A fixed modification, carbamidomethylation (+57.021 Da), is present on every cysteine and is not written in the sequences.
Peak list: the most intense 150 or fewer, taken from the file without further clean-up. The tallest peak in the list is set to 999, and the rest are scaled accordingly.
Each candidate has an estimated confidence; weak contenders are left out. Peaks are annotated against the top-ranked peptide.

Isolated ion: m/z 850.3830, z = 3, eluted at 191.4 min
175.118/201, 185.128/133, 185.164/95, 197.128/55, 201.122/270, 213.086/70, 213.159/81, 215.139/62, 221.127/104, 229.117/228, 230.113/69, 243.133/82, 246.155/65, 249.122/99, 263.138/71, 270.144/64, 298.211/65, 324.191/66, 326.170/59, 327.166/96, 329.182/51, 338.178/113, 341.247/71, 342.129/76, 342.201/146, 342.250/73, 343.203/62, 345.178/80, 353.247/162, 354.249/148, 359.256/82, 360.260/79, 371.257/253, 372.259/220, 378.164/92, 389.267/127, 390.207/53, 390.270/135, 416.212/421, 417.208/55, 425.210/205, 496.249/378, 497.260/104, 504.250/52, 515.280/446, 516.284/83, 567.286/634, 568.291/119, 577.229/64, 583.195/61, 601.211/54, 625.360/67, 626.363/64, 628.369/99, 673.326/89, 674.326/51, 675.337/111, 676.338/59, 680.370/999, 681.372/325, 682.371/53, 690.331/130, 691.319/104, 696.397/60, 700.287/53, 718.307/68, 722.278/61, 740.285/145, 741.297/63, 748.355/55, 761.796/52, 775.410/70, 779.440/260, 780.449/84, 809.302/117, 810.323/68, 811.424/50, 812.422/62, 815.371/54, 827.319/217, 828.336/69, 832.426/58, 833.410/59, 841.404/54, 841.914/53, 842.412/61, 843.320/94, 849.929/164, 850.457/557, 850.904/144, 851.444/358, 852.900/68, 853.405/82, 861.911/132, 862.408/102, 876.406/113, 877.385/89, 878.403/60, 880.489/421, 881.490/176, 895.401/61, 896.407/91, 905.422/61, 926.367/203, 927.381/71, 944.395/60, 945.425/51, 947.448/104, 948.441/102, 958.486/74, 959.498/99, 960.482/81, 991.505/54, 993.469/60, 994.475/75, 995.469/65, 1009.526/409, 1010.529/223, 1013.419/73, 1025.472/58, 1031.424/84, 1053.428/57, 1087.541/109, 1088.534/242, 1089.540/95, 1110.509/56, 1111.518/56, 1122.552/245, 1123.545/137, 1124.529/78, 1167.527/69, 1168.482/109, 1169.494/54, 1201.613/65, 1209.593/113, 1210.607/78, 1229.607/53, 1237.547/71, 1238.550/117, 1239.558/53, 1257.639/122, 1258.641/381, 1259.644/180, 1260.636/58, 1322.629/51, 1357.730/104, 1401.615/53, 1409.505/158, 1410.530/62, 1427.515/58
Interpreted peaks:
175.12 → y1 +R
338.18 → y2 +Y
425.21 → y3 +S
496.25 → y4 +A
567.29 → y5 +A
680.37 → y6 +I
779.44 → y7 +V
880.49 → y8 +T
1009.53 → y9 +E
861.91 → y16^2+
905.42 → y17^2+ +S
201.12 → b2 +VT
577.23 → b5 +SEC
740.29 → b6 +Y
827.32 → b7 +S
1053.43 → b9 +PE
1427.52 → b13
991.51 → y9-H2O
852.90 → y16-H2O^2+
853.41 → y16-NH3^2+
896.41 → y17-H2O^2+
270.14 → b3-H2O
722.28 → b6-H2O
809.30 → b7-H2O
1409.51 → b13-H2O
230.11 → internal AAS
342.13 → internal PED
601.21 → internal PEDN[Deamidated]GS
568.29 → y5 13C
681.37 → y6 13C
682.37 → y6 13C2
780.45 → y7 13C
862.41 → y16^2+ 13C
881.49 → y8 13C
1010.53 → y9 13C
Assignment: VTSECYSPEDN[Deamidated]GSLETVIAASYR, 0.90
PTMs: deamidation on N11; Molecular formula: C107H165N27O43S; Mass error: -0.1 ppm; Bond coverage: 15 of 22; Order taken from the database: V1-T2, S3-C5, P8-E9, D10-S13

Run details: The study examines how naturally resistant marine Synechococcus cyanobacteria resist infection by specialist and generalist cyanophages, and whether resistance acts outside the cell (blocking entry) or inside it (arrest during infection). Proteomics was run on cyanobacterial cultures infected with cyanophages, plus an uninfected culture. Experimental condition: organism: Synechococcus; treatment: cyanophage infection. Enzymatic digestion was performed using trypsin. Measured on Q Exactive (HCD).